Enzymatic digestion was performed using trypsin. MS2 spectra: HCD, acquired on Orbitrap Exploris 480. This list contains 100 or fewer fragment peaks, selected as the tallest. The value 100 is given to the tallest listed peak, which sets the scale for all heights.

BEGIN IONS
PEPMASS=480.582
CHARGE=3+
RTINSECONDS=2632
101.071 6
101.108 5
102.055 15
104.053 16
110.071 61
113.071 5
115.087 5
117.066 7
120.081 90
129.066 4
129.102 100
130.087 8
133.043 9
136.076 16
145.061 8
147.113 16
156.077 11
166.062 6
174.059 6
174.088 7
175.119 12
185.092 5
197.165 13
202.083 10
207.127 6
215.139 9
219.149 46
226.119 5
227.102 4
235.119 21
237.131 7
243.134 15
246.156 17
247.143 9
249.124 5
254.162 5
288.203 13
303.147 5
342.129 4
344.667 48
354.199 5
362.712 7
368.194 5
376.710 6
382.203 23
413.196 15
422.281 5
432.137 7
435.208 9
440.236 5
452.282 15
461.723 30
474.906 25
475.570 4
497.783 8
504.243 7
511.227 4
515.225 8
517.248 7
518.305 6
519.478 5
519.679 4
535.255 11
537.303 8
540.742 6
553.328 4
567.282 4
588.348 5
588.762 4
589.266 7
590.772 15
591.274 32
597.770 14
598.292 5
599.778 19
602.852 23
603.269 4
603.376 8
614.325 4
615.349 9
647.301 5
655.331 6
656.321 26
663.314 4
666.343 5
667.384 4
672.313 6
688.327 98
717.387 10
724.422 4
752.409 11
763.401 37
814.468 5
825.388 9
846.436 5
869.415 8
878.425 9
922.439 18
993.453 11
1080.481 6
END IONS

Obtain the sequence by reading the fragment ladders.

For the precursor at m/z 480.582 in charge state 3+, the neutral mass is 1438.724 Da.

The y ions, taken from the C-terminus, build up from water plus a proton (19.018):
y1 175.119: +156.101 = R
y2 246.156: +71.037 = A
y4 504.243: +258.087 = tentatively E + E
y5 591.274: +87.031 = S
y6 688.327: +97.053 = P
y7 825.388: +137.061 = H
y8 922.439: +97.051 = P
Taking the last y ion from MH+ leaves 517.29 = an unread stretch

b series, N-terminal residue first, counted from a proton (1.007):
b? 615.349: +614.342 = an unread stretch
b? 752.409: +137.060 = H

What the steps support is [517.29 Da]PHPS[258.087 Da]AR; they leave the rest open.

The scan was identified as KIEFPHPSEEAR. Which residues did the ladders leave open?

KIEF accounts for the 517.29 gap (calc. 517.290).
EE accounts for the 258.087 gap (calc. 258.085).
Its calculated mass is 1438.720 Da, and the precursor gives 1438.724.

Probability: 99%
Identified fragments:
a1	101.108
Imm-E	102.055
Imm-H	110.071
Imm-F	120.081
y1	175.119
int. PS	185.092
int. IE-CO	215.139
int. PH	235.119
int. IE	243.134
y2	246.156
y6++	344.667
b3-NH3	354.199
b6-NH3++	368.194
b6++	376.710
y7++	413.196
y8++	461.723
p-NH3+++	474.906
y4	504.243
int. EFPH	511.227
y9++	535.255
y10-H2O++	590.772
y5	591.274
y10++	599.778
b5	615.349
y11++	656.321
y6	688.327
b6	752.409
y7	825.388
y8	922.439